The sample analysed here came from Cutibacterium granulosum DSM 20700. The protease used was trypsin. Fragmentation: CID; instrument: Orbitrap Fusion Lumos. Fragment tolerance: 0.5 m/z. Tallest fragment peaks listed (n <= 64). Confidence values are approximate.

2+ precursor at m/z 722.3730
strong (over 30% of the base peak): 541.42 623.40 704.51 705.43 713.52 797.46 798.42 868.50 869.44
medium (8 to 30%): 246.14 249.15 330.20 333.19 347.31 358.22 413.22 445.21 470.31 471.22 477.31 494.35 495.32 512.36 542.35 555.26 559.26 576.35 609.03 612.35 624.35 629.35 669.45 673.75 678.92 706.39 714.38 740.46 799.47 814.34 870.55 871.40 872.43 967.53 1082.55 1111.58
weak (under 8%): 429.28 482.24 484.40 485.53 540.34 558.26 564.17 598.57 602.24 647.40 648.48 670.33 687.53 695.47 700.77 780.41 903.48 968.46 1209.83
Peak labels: 246.14 y2; 333.19 y3; 470.31 y4; 541.42 y5; 612.35 y6; 740.46 y7; 797.46 y8; 868.50 y9; 967.53 y10; 484.40 y10++; 1082.55 y11; 598.57 y12++; 249.15 b2; 477.31 b4; 576.35 b5; 647.40 b6; 704.51 b7; 903.48 b9; 1111.58 b11; 780.41 y8-NH3; 558.26 b5-H2O; 629.35 b6-H2O; 713.52 precursor-H2O++; 542.35 y5 M+1; 705.43 b7 M+1; 798.42 y8 M+1; 968.46 y10 M+1
First choice: FTLDVAGQAAHSAR (confidence 0.99)
PTMs: none
Monoisotopic mass: 1442.7266 Da
Backbone bonds with an ion: 11 of 13
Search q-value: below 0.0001
Protein: Succinyl-diaminopimelate desuccinylase (H641_07572, U1GFT1)
Species: Cutibacterium granulosum
Precursor neutral mass: 1442.731 Da